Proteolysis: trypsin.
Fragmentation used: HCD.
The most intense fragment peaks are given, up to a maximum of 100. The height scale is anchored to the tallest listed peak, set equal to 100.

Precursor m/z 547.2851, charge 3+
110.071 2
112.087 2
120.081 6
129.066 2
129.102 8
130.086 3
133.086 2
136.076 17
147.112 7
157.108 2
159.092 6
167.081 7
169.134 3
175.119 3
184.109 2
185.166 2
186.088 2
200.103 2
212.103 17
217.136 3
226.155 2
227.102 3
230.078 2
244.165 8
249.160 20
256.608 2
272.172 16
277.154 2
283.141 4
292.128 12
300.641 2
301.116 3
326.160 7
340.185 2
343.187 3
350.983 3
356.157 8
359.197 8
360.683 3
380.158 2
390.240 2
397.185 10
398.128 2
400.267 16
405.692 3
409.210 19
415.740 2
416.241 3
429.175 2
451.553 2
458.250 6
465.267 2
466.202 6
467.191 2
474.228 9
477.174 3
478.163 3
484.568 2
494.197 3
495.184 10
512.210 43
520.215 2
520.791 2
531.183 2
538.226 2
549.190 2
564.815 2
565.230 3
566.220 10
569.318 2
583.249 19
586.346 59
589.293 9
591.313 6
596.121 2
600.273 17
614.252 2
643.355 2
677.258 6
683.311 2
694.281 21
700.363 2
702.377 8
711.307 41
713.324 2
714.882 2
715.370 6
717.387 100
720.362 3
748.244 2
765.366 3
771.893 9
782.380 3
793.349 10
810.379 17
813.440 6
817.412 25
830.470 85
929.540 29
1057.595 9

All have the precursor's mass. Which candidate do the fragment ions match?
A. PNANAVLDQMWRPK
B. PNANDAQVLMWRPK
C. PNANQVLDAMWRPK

Answer: B

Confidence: firm
Assignments: 147.112 y1+, 244.165 y2+, 400.267 y3+, 586.346 y4+, 717.387 y5+, 359.197 y5++, 830.470 y6+, 415.740 y6++, 929.540 y7+, 465.267 y7++, 1057.595 y8+, 564.815 y9++, 714.882 y12++, 771.893 y13++, 212.103 b2+, 283.141 b3+, 397.185 b4+, 512.210 b5+, 583.249 b6+, 711.307 b7+, 810.379 b8+, 129.102 y1-H2O+, 130.086 y1-NH3+, 226.155 y2-H2O+, 569.318 y4-NH3+, 700.363 y5-NH3+, 813.440 y6-NH3+, 520.791 y8-NH3++, 380.158 b4-NH3+, 494.197 b5-H2O+, 495.184 b5-NH3+, 565.230 b6-H2O+, 566.220 b6-NH3+, 694.281 b7-NH3+, 793.349 b8-NH3+, 184.109 a2+, 683.311 a7+, 782.380 a8+, 186.088 internal NA, 200.103 internal AQ, 230.078 internal ND, 301.116 internal AND, 343.187 internal WR, 429.175 internal NDAQ, 474.228 internal MWR, 112.087 immonium R-NH3, 159.092 immonium W